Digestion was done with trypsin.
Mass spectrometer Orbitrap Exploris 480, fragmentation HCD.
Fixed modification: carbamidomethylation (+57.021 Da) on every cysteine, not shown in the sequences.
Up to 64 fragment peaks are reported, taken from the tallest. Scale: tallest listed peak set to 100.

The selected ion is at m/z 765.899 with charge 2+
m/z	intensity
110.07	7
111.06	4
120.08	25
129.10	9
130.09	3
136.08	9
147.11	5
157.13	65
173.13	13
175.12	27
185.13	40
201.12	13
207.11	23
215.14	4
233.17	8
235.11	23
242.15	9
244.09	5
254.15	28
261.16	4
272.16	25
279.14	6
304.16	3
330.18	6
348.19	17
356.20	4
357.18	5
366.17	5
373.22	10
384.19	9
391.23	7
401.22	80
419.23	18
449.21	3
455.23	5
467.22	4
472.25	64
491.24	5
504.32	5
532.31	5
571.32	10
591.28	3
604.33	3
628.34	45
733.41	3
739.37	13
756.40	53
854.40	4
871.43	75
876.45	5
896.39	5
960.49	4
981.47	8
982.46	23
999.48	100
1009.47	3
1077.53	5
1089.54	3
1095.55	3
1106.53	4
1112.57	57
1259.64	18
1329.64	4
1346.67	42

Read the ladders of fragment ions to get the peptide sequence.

Neutral precursor mass: 1529.783 Da, from m/z 765.899 at charge 2+.

Take water plus a proton (19.018) as the start and read the y series from the C-terminus:
y1 175.12: +156.10 = R
y2 304.16: +129.04 = E
y3 401.22: +97.06 = P
y4 472.25: +71.03 = A
y5 571.32: +99.07 = V
y6 628.34: +57.02 = G
y7 756.40: +128.06 = Q
y8 871.43: +115.03 = D
y9 999.48: +128.05 = Q
y10 1112.57: +113.09 = L/I
y11 1259.64: +147.07 = F
y12 1346.67: +87.03 = S
Spacing between the final y ion and MH+: 184.12 = a gap that could be A + L/I

b series | from N-terminus | start H+ (1.007):
b2 185.13: +184.12 = a gap that could be A + L/I
b3 272.16: +87.03 = S
b4 419.23: +147.07 = F
b5 532.31: +113.08 = L/I

These singly charged ions give only part of the sequence: {184.12}SFLQDQGVAPER. L = Leu or Ile.

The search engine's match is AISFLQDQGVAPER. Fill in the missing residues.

AI weighs 184.121, for the gap of 184.12.
Total: 1529.784 Da calculated, 1529.783 Da from the precursor.

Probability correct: 99%
Assigned peaks: 999.48 [y9] | 401.22 [y3] | 871.43 [y8] | 157.13 [a2] | 472.25 [y4] | 1112.57 [y10] | 756.40 [y7] | 628.34 [y6] | 1346.67 [y12] | 185.13 [b2] | 254.15 [b3-H2O] | 175.12 [y1] | 272.16 [b3] | 120.08 [immonium F] | 235.11 [SF internal] | 982.46 [y9-NH3] | 207.11 [SF-CO internal] | 419.23 [b4] | 1259.64 [y11] | 348.19 [ISF internal] | 173.13 [IS-CO internal] | 201.12 [IS internal] | 739.37 [y7-NH3] | 571.32 [y5] | 384.19 [y3-NH3] | 242.15 [LQ internal] | 233.17 [FL-CO internal] | 981.47 [y9-H2O] | 391.23 [a4] | 330.18 [ISF-H2O internal] | 244.09 [QD internal] | 504.32 [a5] | 357.18 [LQD internal] | 455.23 [y4-NH3] | 491.24 [y9-H2O++] | 532.31 [b5] | 261.16 [FL internal] | 854.40 [y8-NH3] | 1329.64 [y12-NH3] | 1095.55 [y10-NH3] | 304.16 [y2]